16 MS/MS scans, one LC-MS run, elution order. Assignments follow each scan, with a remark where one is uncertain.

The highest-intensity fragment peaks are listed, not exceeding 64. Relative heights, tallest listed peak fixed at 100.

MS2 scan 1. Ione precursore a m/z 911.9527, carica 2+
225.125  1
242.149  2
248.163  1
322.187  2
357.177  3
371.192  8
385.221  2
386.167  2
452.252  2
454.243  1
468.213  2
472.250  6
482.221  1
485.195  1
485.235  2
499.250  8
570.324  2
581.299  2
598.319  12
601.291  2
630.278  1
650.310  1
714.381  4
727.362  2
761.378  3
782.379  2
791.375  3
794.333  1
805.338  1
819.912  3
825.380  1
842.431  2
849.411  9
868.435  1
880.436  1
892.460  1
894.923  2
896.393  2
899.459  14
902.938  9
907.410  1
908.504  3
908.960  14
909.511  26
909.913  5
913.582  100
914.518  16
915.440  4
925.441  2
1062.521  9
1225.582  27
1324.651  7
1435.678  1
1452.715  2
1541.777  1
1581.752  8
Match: IQEQVYYGQIESHTK
Assignment confidence: almost certain, 99%
Modified residues: none
Peak identities: b2-17 at 225.13, b2 at 242.15, y2 at 248.16, int(EQV) at 357.18, b3 at 371.19, y3 at 385.22, int(QEQ) at 386.17, y4-18 at 454.24, y4 at 472.25, b4-17 at 482.22, int(QEQV) at 485.24, b4 at 499.25, a5 at 570.32, b5-17 at 581.30, b5 at 598.32, y5 at 601.29, y6 at 714.38, b6 at 761.38, y13-18^2 at 782.38, y13^2 at 791.38, y7 at 842.43, y8 at 899.46, precursor-18^2 at 902.94, b7-17 at 907.41, y9 at 1062.52, y10 at 1225.58, y11 at 1324.65, y12-17 at 1435.68, y12 at 1452.72, y13 at 1581.75

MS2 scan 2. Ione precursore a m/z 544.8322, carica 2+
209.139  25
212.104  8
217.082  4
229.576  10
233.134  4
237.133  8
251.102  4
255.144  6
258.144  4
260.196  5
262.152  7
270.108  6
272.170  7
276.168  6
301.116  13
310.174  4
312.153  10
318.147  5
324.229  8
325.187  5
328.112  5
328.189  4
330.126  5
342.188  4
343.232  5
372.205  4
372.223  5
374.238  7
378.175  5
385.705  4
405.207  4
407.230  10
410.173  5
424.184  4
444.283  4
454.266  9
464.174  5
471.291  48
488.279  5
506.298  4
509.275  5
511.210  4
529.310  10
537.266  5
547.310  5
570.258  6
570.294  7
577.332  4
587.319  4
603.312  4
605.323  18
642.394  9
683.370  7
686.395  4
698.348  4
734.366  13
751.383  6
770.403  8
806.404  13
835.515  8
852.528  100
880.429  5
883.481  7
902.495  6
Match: HVPLILGSPR
Assignment confidence: highly likely, 90%
Modified residues: none
Peak identities: a2 at 209.14, b2 at 237.13, y2-17 at 255.14, int(LGS) at 258.14, y2 at 272.17, int(PLI) at 324.23, y5 at 529.31, y6 at 642.39, y8 at 852.53

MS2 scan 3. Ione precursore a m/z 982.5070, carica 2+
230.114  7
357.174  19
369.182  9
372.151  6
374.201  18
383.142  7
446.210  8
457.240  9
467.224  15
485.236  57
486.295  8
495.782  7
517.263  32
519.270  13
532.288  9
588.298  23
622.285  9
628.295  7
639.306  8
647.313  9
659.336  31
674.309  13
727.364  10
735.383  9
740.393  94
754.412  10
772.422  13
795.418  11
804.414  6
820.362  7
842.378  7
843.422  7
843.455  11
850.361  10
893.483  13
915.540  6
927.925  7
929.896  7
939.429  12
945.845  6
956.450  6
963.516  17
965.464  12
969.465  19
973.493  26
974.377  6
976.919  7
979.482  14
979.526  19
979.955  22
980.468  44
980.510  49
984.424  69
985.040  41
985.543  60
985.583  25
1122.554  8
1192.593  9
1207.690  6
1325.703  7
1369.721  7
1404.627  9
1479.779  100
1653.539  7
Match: INEQPGPSNALALAAPEGSK
Assignment confidence: highly likely, 90%
Modified residues: none | Taxon: Arabidopsis thaliana
Peak identities: b3 at 357.17, int(NEQ) at 372.15, a4 at 457.24, b4-18 at 467.22, b4 at 485.24, y5 at 517.26, y6 at 588.30, b6-17 at 622.29, b6 at 639.31, y7 at 659.34, y16^2 at 740.39, y8-18 at 754.41, y8 at 772.42, y17-18^2 at 795.42, y17^2 at 804.41, y9 at 843.46, precursor-18^2 at 973.49, b12 at 1192.59, y14 at 1325.70, y16 at 1479.78

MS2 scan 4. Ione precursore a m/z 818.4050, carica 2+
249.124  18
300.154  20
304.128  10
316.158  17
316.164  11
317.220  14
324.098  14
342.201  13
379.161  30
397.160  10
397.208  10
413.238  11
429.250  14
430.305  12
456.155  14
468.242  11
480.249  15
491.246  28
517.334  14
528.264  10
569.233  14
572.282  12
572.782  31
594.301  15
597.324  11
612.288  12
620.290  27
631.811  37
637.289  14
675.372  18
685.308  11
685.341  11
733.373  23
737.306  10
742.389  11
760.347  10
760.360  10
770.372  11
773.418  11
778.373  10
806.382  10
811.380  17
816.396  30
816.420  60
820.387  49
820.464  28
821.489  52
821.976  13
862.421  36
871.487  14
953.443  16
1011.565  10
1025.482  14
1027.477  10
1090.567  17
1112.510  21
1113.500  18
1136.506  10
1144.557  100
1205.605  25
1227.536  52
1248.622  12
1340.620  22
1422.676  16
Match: ITSEDDGSNSLSILGK
Assignment confidence: highly likely, 90%
Modified residues: none
Peak identities: y3 at 317.22, y4 at 430.31, y5 at 517.33, y12-18^2 at 594.30, y11 at 1090.57, y12 at 1205.61

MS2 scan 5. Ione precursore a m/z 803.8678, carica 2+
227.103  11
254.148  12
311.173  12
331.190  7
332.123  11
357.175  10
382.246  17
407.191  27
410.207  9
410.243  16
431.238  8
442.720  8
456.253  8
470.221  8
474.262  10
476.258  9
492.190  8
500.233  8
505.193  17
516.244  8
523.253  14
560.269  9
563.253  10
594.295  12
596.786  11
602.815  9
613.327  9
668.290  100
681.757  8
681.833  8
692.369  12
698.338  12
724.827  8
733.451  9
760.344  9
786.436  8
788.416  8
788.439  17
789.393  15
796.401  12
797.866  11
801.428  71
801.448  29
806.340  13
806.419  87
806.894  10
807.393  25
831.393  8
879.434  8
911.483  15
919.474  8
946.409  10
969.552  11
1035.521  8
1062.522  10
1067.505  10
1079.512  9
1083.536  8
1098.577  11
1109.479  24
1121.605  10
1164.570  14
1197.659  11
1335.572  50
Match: ASLPEYDAYESFSK
Assignment confidence: highly likely, 90%
Modified residues: none
Peak identities: b3-18 at 254.15, y7-18^2 at 407.19, int(PEYD) at 505.19, y11^2 at 668.29, y12^2 at 724.83, y6 at 760.34, y7 at 831.39, y8 at 946.41, y9 at 1109.48, y11 at 1335.57

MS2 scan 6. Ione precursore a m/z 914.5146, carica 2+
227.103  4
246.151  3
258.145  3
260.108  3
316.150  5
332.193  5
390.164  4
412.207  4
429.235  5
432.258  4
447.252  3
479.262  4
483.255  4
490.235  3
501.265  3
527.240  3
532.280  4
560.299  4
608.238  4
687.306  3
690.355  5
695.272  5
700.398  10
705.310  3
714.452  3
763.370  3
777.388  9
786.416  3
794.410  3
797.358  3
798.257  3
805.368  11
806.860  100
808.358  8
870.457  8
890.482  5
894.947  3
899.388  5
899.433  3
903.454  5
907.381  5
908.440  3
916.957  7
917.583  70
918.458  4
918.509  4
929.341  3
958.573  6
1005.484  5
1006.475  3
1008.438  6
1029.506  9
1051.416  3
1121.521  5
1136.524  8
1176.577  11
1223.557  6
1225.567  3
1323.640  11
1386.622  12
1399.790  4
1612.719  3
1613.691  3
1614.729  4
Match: VESLPTKDPVLAVFGQK
Assignment confidence: highly likely, 90%
Modified residues: none
Peak identities: y2-17 at 258.15, b3 at 316.15, y3 at 332.19, b4 at 429.24, y4 at 479.26, y13^2 at 700.40, b8 at 870.46, y9 at 958.57, y13 at 1399.79
Probable co-eluting peptide: LVPEYSMSLDEEGISR, charge 2, m/z 912.94; its peaks: y4 at 432.26, y7 at 805.37, y8 at 918.46, y9 at 1005.48, y10 at 1136.52, y11 at 1223.56, y12 at 1386.62, y14 at 1612.72

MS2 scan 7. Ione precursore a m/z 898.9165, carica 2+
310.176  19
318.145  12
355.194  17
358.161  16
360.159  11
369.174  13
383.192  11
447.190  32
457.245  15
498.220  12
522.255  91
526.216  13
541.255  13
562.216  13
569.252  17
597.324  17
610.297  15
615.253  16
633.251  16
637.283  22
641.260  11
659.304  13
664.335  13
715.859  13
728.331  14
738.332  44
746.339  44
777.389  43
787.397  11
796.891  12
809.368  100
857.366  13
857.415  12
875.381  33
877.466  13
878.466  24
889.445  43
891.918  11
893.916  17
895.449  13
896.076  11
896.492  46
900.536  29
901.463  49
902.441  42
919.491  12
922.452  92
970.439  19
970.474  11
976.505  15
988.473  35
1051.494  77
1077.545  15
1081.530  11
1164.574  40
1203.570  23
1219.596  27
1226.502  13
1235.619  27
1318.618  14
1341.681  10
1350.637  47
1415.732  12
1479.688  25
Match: GM(ox)IEDALEIATDPDYK
Assignment confidence: almost certain, 99%
Modified residues: oxidation on M2
Peak identities: y2 at 310.18, b3 at 318.15, int(IED) at 358.16, b4-64 at 383.19, b4 at 447.19, b5-64 at 498.22, y4 at 522.26, b5 at 562.22, b6-64 at 569.25, b6-18 at 615.25, b6 at 633.25, y5 at 637.28, b7-18 at 728.33, y6 at 738.33, b7 at 746.34, y14^2 at 796.89, y7 at 809.37, b8-18 at 857.37, b8 at 875.38, y8 at 922.45, b9 at 988.47, y9 at 1051.49, y10 at 1164.57, y11 at 1235.62, y12 at 1350.64, y13 at 1479.69

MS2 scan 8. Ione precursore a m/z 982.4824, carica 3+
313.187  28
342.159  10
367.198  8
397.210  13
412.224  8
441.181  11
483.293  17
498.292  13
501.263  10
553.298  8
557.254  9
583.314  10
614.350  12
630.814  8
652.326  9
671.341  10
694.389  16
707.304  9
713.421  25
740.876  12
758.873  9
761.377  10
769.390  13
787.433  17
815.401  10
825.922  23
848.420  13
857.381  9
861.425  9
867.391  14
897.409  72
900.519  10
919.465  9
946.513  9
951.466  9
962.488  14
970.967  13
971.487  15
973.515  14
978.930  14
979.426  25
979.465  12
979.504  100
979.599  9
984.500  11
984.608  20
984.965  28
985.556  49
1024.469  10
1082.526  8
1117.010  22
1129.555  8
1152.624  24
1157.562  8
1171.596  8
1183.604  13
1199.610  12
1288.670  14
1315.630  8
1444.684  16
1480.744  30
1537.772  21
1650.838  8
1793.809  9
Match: VVSSQVIPDVQPPMDAAEYAEC(cam)EAIVK
Assignment confidence: about even, 60%
Peak identities: b5 at 501.26, b6-17 at 583.31, b7 at 713.42, y7 at 848.42, y16^2 at 897.41, y8 at 919.47, y9 at 1082.53, y20^2 at 1117.01, b11 at 1152.62, y16 at 1793.81

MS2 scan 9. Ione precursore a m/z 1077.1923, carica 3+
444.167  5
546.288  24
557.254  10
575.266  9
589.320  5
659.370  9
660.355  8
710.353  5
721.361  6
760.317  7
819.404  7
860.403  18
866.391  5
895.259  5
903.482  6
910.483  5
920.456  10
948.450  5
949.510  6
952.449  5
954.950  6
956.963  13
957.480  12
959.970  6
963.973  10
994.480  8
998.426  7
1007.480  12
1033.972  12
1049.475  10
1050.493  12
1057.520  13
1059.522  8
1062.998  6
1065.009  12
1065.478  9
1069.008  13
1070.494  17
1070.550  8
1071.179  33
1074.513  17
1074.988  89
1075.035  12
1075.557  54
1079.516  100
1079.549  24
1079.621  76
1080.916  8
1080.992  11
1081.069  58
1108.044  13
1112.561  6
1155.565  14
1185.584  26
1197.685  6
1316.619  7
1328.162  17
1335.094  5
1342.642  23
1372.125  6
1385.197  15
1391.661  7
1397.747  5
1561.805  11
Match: GSETSLDAVGVLNSPDKLEYFSTC(cam)LPNSTK
Assignment confidence: highly likely, 90%
Modified residues: carbamidomethylation on C24
Peak identities: b5-18 at 444.17, y5 at 546.29, b6-18 at 557.25, b6 at 575.27, y6 at 659.37, y7 at 819.40, b9 at 860.40, y8 at 920.46, b19-17^2 at 948.45, b19^2 at 956.96, y9 at 1007.48, precursor-18^3 at 1071.18, b22^2 at 1155.57, y21^2 at 1185.58, y24^2 at 1328.16, b25^2 at 1342.64

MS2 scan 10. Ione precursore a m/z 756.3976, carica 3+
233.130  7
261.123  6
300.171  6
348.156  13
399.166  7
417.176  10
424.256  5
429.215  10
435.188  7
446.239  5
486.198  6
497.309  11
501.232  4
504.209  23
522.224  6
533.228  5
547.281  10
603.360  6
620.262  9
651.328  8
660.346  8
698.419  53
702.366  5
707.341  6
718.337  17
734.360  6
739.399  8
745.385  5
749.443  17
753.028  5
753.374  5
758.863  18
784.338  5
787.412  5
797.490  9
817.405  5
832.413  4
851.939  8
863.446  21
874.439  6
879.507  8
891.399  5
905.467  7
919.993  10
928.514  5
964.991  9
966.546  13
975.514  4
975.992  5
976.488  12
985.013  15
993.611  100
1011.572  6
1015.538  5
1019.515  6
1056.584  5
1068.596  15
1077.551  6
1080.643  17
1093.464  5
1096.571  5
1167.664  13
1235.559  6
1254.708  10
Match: IWEIDSQEVVGPVLFGHSVR
Assignment confidence: highly likely, 90%
Modified residues: none
Peak identities: b2 at 300.17, b3 at 429.22, y6 at 702.37, y16^2 at 863.45, y17^2 at 919.99, y18-18^2 at 975.51, y18-17^2 at 975.99, y9 at 1011.57, y10 at 1068.60, y19^2 at 1077.55, y11 at 1167.66

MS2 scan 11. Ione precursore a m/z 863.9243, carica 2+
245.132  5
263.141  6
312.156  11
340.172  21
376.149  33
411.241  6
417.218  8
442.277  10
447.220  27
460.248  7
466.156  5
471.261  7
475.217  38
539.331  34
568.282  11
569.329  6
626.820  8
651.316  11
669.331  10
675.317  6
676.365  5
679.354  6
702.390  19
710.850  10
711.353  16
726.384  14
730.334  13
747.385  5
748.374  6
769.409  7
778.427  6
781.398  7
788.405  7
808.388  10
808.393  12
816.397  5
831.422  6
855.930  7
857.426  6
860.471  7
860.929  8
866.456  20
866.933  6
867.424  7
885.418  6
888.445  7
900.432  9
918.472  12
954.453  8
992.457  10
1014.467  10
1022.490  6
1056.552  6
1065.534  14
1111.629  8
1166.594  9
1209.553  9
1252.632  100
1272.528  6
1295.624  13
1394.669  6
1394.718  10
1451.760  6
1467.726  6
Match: YPDVPSFLEYVQNR
Assignment confidence: highly likely, 90%
Modified residues: none
Peak identities: int(PDV) at 312.16, b3 at 376.15, y3 at 417.22, a4 at 447.22, b4 at 475.22, y10^2 at 626.82, y5 at 679.35, y6 at 808.39, y10 at 1252.63

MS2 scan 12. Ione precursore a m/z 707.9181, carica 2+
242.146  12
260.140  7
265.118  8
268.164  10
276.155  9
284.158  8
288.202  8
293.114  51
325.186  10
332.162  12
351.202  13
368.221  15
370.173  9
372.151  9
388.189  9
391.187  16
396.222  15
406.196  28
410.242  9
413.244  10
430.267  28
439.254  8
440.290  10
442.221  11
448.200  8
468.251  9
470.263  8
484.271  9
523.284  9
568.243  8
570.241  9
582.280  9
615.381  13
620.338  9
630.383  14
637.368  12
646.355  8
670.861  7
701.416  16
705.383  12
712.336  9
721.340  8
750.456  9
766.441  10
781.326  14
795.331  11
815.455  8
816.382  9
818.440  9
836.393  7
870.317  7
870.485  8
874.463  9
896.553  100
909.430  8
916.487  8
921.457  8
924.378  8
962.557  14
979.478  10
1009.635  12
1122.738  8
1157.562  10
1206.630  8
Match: EYLLPAIQNLLK
Assignment confidence: highly likely, 90%
Modified residues: none
Peak identities: a2 at 265.12, b2 at 293.11, b3-18 at 388.19, b3 at 406.20, int(PAIQ) at 410.24, y5 at 615.38, int(PAIQNL) at 637.37, y8 at 896.55, y9 at 1009.64, y10 at 1122.74

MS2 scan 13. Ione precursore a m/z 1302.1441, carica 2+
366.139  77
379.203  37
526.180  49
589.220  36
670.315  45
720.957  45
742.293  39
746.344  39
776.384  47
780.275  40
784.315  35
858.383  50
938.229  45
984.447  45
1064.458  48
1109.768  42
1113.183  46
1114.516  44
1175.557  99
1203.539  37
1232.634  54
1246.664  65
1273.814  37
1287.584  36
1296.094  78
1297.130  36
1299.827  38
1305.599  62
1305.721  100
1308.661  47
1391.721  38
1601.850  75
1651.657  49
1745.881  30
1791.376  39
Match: NASNSDGLVGSAQGVSDSGLLDLLEGK
Assignment confidence: about even, 60%
Peak identities: b6 at 589.22, b8-17 at 742.29, b9 at 858.38, b11-18 at 984.45, y12 at 1246.66, y16 at 1601.85, y18 at 1745.88

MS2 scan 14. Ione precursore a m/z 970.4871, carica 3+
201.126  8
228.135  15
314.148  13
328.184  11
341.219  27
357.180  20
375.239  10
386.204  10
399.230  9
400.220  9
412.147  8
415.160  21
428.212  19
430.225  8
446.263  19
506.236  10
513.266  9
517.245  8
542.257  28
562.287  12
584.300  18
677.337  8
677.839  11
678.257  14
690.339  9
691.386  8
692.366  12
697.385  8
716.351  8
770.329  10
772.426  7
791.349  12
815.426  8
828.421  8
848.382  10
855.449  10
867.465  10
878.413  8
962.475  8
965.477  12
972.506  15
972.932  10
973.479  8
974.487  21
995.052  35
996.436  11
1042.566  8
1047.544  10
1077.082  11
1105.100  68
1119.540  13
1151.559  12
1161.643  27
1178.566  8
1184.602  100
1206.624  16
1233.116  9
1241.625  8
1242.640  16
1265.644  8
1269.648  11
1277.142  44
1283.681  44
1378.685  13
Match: DLQANPDM(ox)WLQVVHILQNTNSLDTK
Assignment confidence: highly likely, 90%
Modified residues: oxidation on M8 | Taxon: Arabidopsis thaliana
Peak identities: a2 at 201.13, int(QAN) at 314.15, b3 at 357.18, a4 at 400.22, b4 at 428.21, b5 at 542.26, y12^2 at 692.37, y20^2 at 1184.60, y21-17^2 at 1233.12, y21^2 at 1241.63, y22^2 at 1277.14
Probable co-eluting peptide: NILGDALGYGPQLSEHIILDAGLVPTTK, charge 3, m/z 969.19; its peaks: b2 at 228.14, b3 at 341.22, y4 at 446.26, b5 at 513.27, b6 at 584.30, b7 at 697.39

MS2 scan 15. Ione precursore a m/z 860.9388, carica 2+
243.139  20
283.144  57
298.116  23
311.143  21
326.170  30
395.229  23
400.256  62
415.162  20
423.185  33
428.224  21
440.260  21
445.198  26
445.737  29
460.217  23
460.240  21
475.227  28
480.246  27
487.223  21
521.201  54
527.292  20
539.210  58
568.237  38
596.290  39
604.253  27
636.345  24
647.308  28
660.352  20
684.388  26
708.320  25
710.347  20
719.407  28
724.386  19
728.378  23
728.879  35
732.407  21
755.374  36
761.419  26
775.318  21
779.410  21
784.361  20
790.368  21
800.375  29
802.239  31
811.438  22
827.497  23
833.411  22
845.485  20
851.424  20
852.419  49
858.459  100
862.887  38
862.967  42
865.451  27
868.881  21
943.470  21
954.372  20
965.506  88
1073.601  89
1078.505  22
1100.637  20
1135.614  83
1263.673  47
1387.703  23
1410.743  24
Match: FYFQGILESFSNLR
Assignment confidence: highly likely, 90%
Modified residues: none
Peak identities: a2 at 283.14, b2 at 311.14, y5 at 636.35, y7 at 852.42, y8 at 965.51, y10 at 1135.61, y11 at 1263.67, y12 at 1410.74

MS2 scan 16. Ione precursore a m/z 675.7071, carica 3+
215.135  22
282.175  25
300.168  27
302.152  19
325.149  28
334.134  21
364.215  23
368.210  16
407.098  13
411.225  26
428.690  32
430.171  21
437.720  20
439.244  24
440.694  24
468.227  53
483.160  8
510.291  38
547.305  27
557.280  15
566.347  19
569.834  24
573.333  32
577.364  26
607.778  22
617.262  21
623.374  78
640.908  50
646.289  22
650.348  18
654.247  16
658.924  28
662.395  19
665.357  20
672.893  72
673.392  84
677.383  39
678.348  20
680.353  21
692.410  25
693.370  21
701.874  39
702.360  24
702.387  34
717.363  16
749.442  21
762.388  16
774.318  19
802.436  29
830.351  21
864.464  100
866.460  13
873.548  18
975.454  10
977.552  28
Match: EVLPAIPSGPSLGDFVLWK
Assignment confidence: highly likely, 90%
Modified residues: none
Peak identities: b5 at 510.29, b6 at 623.37, y5 at 692.41, y13-17^2 at 693.37, y13^2 at 701.87, y7 at 864.46, y8 at 977.55

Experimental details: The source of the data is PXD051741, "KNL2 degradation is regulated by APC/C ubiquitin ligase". The sample was obtained from Arabidopsis thaliana. Protease: trypsin. These spectra were measured on maXis.